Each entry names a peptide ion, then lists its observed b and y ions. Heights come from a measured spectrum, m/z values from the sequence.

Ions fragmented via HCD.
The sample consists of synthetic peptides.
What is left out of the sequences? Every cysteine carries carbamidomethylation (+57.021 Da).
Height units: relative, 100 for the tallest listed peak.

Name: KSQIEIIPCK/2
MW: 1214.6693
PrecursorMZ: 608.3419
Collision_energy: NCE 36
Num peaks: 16
147.113 9 y(1)
216.134 4 b(2)
307.143 27 y(2)
344.193 3 b(3)
404.196 100 y(3)
457.277 4 b(4)
517.280 10 y(4)
586.320 9 b(5)
630.364 3 y(5)
699.404 22 b(6)
759.407 6 y(6)
812.488 20 b(7)
872.491 4 y(7)
1000.550 1 y(8)
1069.571 1 b(9)
1087.582 5 y(9)

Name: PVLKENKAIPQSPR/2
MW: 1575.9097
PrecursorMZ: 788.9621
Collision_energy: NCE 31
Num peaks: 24
175.119 4 y(1)
197.128 31 b(2)
272.172 10 y(2)
310.213 18 b(3)
359.204 6 y(3)
438.307 9 b(4)
487.262 2 y(4)
570.312 5 y(10)(2+)
584.315 100 y(5)
634.359 26 y(11)(2+)
681.393 10 b(6)
690.902 41 y(12)(2+)
697.399 19 y(6)
740.436 10 y(13)(2+)
768.436 40 y(7)
809.488 10 b(7)
880.525 11 b(8)
896.531 15 y(8)
993.609 35 b(9)
1010.574 28 y(9)
1139.617 48 y(10)
1218.720 2 b(11)
1267.712 14 y(11)
1380.796 6 y(12)

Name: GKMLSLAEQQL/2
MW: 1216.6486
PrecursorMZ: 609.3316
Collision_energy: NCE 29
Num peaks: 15
132.102 14 y(1)
186.124 7 b(2)
260.160 59 y(2)
351.204 2 b(7)(2+)
388.219 20 y(3)
415.726 16 b(8)(2+)
479.755 39 b(9)(2+)
517.280 52 b(5)
543.784 36 b(10)(2+)
588.299 22 y(5)
630.364 100 b(6)
701.401 69 b(7)
830.444 50 b(8)
958.503 40 b(9)
1086.561 6 b(10)

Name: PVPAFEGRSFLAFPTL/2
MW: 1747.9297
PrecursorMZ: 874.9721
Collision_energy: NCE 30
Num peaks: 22
132.102 2 y(1)
197.128 14 b(2)
233.150 15 y(2)
294.181 3 b(3)
330.202 100 y(3)
365.218 2 b(4)
477.271 19 y(4)
512.287 1 b(5)
601.322 4 b(11)(2+)
636.840 6 b(12)(2+)
710.375 2 b(13)(2+)
776.912 2 y(14)(2+)
941.484 2 b(9)
1051.594 1 y(9)
1088.552 3 b(10)
1108.615 6 y(10)
1201.636 8 b(11)
1237.658 5 y(11)
1272.674 18 b(12)
1384.726 4 y(12)
1419.742 38 b(13)
1552.816 16 y(14)

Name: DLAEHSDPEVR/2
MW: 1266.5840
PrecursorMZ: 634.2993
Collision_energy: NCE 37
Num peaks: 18
175.119 15 y(1)
229.118 27 b(2)
274.187 36 y(2)
300.155 13 b(3)
420.204 18 y(7)(2+)
484.725 3 y(8)(2+)
500.283 100 y(4)
520.244 5 y(9)(2+)
566.257 4 b(5)
576.786 1 y(10)(2+)
615.310 5 y(5)
653.289 3 b(6)
702.342 19 y(6)
768.316 6 b(7)
839.401 14 y(7)
968.443 6 y(8)
994.411 1 b(9)
1039.480 5 y(9)

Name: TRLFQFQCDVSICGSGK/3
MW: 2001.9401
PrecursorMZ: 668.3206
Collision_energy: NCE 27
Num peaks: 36
147.113 11 y(1)
204.134 6 y(2)
258.156 7 b(2)
291.166 3 y(3)
311.155 2 y(6)(2+)
323.687 10 b(5)(2+)
348.188 15 y(4)
354.671 2 y(7)(2+)
371.240 7 b(3)
397.221 11 b(6)(2+)
404.205 2 y(8)(2+)
461.251 10 b(7)(2+)
508.218 37 y(5)
518.309 24 b(4)
541.266 10 b(8)(2+)
541.734 9 y(10)(2+)
598.779 13 b(9)(2+)
605.763 4 y(11)(2+)
621.302 23 y(6)
646.367 76 b(5)
648.314 4 b(10)(2+)
679.297 3 y(12)(2+)
691.830 4 b(11)(2+)
708.334 100 y(7)
748.372 2 b(12)(2+)
793.436 35 b(6)
807.403 30 y(8)
873.403 3 y(15)(2+)
921.494 36 b(7)
922.430 30 y(9)
1081.525 2 b(8)
1082.460 49 y(10)
1196.552 17 b(9)
1210.519 6 y(11)
1295.620 3 b(10)
1357.588 2 y(12)

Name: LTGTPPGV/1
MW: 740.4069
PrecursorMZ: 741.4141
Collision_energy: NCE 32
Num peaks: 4
215.139 1 b(2)
272.160 14 y(3)
369.213 100 y(4)
470.261 2 y(5)

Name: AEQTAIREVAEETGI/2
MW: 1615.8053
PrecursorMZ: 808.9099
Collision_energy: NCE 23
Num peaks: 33
132.102 7 y(1)
189.123 23 y(2)
201.087 17 b(2)
290.171 86 y(3)
329.146 13 b(3)
419.214 43 y(4)
430.193 10 b(4)
450.233 2 b(8)(2+)
499.767 10 b(9)(2+)
501.230 18 b(5)
535.285 11 b(10)(2+)
548.256 26 y(5)
599.807 41 b(11)(2+)
614.314 14 b(6)
619.293 41 y(6)
664.328 77 b(12)(2+)
708.870 9 y(13)(2+)
714.852 100 b(13)(2+)
718.362 3 y(7)
743.363 31 b(14)(2+)
770.416 12 b(7)
847.404 3 y(8)
899.458 12 b(8)
998.527 88 b(9)
1003.505 23 y(9)
1069.564 70 b(10)
1116.589 18 y(10)
1187.627 9 y(11)
1198.606 68 b(11)
1288.674 12 y(12)
1327.649 69 b(12)
1428.697 8 b(13)
1485.718 4 b(14)

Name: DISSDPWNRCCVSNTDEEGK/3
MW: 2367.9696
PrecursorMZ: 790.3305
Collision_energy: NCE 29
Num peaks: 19
147.113 4 y(1)
204.134 11 y(2)
229.118 46 b(2)
316.150 13 b(3)
333.177 5 y(3)
462.219 8 y(4)
518.209 6 b(5)
678.294 5 y(6)
727.804 4 y(12)(2+)
784.825 8 y(13)(2+)
792.337 7 y(7)
877.865 7 y(14)(2+)
879.369 29 y(8)
926.391 100 y(15)(2+)
978.437 7 y(9)
983.905 8 y(16)(2+)
1018.907 4 b(17)(2+)
1027.421 19 y(17)(2+)
1070.937 68 y(18)(2+)

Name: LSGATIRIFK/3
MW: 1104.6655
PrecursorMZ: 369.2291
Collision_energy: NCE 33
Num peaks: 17
147.113 43 y(1)
201.123 11 b(2)
294.181 27 y(2)
338.729 2 y(5)(2+)
350.211 1 b(7)(2+)
389.253 28 y(6)(2+)
407.265 7 y(3)
424.771 20 y(7)(2+)
430.230 1 b(5)
453.282 25 y(8)(2+)
496.798 18 y(9)(2+)
563.366 31 y(4)
676.450 54 y(5)
699.415 15 b(7)
777.498 100 y(6)
848.535 30 y(7)
905.557 19 y(8)